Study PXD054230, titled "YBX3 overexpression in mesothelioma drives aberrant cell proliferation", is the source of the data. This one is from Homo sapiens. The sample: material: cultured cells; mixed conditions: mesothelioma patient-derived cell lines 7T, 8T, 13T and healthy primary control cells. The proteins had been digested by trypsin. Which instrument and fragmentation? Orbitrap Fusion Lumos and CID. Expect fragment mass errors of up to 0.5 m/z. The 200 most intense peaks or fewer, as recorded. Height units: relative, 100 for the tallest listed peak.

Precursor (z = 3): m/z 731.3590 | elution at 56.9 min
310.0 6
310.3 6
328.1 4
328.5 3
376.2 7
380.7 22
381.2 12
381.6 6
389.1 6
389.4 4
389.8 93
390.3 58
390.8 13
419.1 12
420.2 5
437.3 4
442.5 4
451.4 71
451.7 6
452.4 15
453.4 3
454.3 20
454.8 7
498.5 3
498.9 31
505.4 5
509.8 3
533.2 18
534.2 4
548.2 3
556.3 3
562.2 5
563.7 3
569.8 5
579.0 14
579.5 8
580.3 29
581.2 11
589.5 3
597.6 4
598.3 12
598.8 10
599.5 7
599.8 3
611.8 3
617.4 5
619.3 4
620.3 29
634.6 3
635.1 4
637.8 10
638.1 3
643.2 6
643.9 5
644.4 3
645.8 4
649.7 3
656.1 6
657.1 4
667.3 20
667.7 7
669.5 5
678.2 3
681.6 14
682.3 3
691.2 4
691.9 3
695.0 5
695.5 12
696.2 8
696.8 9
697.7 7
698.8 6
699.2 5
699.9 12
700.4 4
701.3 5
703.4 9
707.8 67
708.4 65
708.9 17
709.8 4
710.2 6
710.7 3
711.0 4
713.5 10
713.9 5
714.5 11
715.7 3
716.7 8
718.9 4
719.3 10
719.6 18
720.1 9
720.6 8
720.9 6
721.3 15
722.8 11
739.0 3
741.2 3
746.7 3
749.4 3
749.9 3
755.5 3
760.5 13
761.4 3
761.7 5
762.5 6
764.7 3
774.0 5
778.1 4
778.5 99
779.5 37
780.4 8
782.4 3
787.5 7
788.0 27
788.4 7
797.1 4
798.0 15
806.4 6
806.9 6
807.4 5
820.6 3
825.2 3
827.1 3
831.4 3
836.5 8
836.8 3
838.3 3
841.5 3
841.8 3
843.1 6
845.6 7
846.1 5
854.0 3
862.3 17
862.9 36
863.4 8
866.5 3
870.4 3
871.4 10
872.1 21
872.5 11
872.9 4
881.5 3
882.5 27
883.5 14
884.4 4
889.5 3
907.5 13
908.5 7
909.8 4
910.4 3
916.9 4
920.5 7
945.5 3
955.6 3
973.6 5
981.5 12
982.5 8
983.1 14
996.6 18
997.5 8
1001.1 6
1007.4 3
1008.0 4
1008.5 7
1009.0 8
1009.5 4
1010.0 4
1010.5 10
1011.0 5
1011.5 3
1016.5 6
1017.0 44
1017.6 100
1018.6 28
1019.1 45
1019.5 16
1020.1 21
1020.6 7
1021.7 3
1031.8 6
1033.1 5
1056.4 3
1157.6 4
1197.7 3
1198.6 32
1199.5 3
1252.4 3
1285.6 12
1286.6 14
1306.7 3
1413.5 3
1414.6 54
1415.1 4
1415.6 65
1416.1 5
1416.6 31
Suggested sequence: [TMTpro]-DIN[Deamidated]AYNC[Carbamidomethyl]EEPTEK[TMTpro]
Certainty: high, 95%
Not ruled out: nothing close
Mods: a TMTpro tag on the N-terminus, deamidation on N3, carbamidomethylation on C7 and a TMTpro tag on K13 | Precursor mass error: -2.2 ppm | Intensity explained: 32% | Stretches of unproven order: D1-A4
Identified fragments:
389.8: y(4)²⁺
451.4: y(1)
454.3: y(5)²⁺
498.9: b(6)²⁺
505.4: a(2)
579.0: b(7)²⁺
580.3: y(2)
581.2: y(2)+i
598.8: y(7)²⁺
620.3: a(3)
681.6: y(3)
707.8: b(9)²⁺
719.3: b(4)
760.5: y(4)-H2O
778.5: y(4)
779.5: y(4)+i
798.0: b(11)-H2O²⁺
871.4: b(12)²⁺
882.5: b(5)
883.5: b(5)+i
907.5: y(5)
908.5: y(5)+i
996.6: b(6)
997.5: b(6)+i
1285.6: b(8)
1414.6: b(9)